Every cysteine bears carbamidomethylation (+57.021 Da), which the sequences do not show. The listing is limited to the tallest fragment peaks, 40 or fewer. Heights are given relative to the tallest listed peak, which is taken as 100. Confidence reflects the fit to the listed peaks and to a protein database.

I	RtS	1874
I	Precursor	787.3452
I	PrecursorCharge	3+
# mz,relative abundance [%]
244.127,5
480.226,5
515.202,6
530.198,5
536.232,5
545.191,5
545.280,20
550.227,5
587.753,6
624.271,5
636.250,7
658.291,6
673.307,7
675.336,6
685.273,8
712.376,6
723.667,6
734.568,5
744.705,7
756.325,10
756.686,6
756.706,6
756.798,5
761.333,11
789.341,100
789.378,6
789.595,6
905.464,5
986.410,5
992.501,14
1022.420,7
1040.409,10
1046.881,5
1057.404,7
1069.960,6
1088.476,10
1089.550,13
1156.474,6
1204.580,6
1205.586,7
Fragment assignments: 545.280 = y11^2; 992.501 = y10; 1089.550 = y11; 1088.476 = y20^2; 636.250 = b11^2; 1057.404 = b9; 1205.586 = y12 isotope; 1156.474 = b10; 1204.580 = y12; 905.464 = y9
Proposed peptide: ALHHAAS(ph)CEVDPSSGDSISLAR [highly likely]
Matched intensity: 25% | Measured neutral mass: 2359.014 Da | Peptide ends: one end was not made by the enzyme

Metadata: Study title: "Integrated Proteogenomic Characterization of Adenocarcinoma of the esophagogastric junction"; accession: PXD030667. Source organism: Homo sapiens. Digest: trypsin. The instrument used was autoflex.